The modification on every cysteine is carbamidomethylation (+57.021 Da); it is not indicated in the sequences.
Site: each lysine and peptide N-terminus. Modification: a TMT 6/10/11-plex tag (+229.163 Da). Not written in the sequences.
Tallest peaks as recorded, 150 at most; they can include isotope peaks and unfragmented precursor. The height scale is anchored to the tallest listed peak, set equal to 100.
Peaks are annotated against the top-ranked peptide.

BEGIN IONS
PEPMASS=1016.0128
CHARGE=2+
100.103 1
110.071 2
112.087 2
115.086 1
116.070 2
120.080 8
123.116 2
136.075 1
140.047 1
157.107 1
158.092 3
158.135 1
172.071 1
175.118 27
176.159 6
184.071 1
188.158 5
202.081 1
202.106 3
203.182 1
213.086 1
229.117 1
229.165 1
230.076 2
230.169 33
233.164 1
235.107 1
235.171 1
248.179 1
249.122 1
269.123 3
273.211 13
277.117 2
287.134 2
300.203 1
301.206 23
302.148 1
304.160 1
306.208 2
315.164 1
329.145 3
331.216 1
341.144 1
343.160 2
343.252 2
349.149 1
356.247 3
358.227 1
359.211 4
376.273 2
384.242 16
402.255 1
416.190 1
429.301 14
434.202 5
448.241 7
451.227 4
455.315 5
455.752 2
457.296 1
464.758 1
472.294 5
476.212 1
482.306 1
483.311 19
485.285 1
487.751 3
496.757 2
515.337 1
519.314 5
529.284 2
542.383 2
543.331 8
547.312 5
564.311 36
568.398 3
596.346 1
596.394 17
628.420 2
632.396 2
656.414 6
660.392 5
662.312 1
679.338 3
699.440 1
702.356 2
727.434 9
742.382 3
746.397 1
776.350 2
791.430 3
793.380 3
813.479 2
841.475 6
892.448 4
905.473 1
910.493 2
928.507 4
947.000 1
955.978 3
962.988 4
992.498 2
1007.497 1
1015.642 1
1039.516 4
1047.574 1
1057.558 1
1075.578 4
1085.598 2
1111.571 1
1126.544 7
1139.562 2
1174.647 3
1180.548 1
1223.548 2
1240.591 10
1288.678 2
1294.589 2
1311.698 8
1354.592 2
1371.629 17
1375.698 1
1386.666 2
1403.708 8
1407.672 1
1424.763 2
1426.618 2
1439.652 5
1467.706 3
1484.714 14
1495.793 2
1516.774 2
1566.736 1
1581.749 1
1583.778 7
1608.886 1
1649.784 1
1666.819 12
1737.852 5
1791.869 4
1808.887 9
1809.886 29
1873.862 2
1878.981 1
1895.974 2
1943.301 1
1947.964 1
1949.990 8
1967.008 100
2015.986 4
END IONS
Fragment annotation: y_4 = 564.311; cleaved tag = 230.169; y_1 = 175.118; b_1 = 301.206; b_3-CH4SO = 483.311; b_4-CH4SO = 596.394; y_11 = 1371.629; b_2-CH4SO = 384.242; y_12 = 1484.714; a_1 = 273.211; y_14-CH4SO = 1666.819; y_10 = 1240.591; b_5-CH4SO = 727.434; imm. F = 120.080; b_11-CH4SO = 1403.708; y_13 = 1583.778; y_9 = 1126.544; b_2 = 448.241; b_6-CH4SO = 841.475; y_3-NH3 = 434.202; b_4 = 660.392; b_3 = 547.312; a_3 = 519.314; b_8-CH4SO = 1075.578; b_7-CH4SO = 928.507; y_8 = 1039.516; y_3 = 451.227; y_7 = 892.448; y_1-NH3 = 158.092; b_9-CH4SO = 1174.647; b_5 = 791.430; y_6 = 793.380; b_11 = 1467.706; y_5 = 679.338; VND internal = 329.145; y_2-NH3 = 287.134; imm. R-NH3 = 112.087; b_10-CH4SO = 1288.678; y_11-NH3 = 1354.592; a_4 = 632.396; b_7 = 992.498; NDI internal = 343.160; y_6-NH3 = 776.350; b_6 = 905.473; y_2 = 304.160; y_5-NH3 = 662.312; y_1-H2O = 157.107; NSF internal = 349.149; prec-NH3²⁺ = 1007.497; FVND internal = 476.212
Potential peptides:
#1 AM[Oxidation]VIMNSFVNDIFER	99%
Modified residues: oxidation on M2 | Calculated monoisotopic mass: 2030.0168 Da | Bond coverage: 14 of 14 | Organism: Nematostella vectensis | Order not shown by the fragments: none

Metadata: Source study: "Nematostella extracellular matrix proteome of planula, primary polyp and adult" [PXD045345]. The sample comes from Nematostella vectensis. Experimental condition: material: decellularized mesoglea (extracellular matrix). The proteins were cleaved with trypsin. Data acquired on Q Exactive.